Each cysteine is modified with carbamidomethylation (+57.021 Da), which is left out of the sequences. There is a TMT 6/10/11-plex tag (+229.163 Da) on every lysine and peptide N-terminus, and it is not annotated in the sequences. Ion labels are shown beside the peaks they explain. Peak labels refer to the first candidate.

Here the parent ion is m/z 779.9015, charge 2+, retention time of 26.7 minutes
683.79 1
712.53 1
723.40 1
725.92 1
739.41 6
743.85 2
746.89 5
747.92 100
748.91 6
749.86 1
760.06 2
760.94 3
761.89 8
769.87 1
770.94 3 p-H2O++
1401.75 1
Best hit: ENQM[Oxidation]YGTNK
Confidence: 0.35

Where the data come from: The analysed material came from Homo sapiens. Experimental condition: fraction: 18. The protease used was trypsin. Instrument = Orbitrap Fusion Lumos; fragmentation = CID. Fragment tolerance: 0.5 m/z.